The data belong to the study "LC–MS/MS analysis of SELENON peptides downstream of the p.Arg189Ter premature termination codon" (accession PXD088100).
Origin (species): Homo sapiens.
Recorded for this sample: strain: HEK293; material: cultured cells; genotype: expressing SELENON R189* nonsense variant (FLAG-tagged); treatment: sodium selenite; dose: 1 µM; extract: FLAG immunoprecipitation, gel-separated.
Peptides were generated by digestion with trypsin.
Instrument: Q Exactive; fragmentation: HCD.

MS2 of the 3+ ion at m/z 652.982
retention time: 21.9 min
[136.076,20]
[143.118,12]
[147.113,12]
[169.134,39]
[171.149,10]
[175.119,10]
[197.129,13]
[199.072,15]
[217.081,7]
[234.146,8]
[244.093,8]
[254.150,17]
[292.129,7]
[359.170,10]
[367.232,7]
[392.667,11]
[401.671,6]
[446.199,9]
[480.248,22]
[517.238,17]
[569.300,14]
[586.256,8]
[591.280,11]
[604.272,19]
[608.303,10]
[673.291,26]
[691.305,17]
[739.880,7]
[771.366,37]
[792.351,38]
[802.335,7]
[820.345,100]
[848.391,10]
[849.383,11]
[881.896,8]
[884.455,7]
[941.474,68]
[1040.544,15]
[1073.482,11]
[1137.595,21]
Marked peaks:
147.113 → y1
480.248 → y4
608.303 → y5
771.366 → y6
884.455 → y7
941.474 → y8
1040.544 → y9
1137.595 → y10
569.300 → y10^2+
359.170 → b3
446.199 → b4
517.238 → b5
604.272 → b6
691.305 → b7
820.345 → b8
1073.482 → b11
591.280 → y5-17
848.391 → y16-18^2+
586.256 → b6-18
673.291 → b7-18
802.335 → b8-18
401.671 → b8-18^2+
792.351 → a8
169.134 → int PV-28
197.129 → int PV
199.072 → int SE-18
217.081 → int SE
254.150 → int PVG
292.129 → int YQ
367.232 → int PVGI
136.076 → imm(Y)
ID: RSDSASSEPVGIYQGFEK (99%)
Formula: C84H129N23O31
Calculated mass: 1955.9225 Da
Bonds covered: 13 of 17
Protein match: Protein kinase C delta type (PRKCD, Q05655)
Protein positions: 301-318
Order not shown by the fragments: R1-D3, G15-E17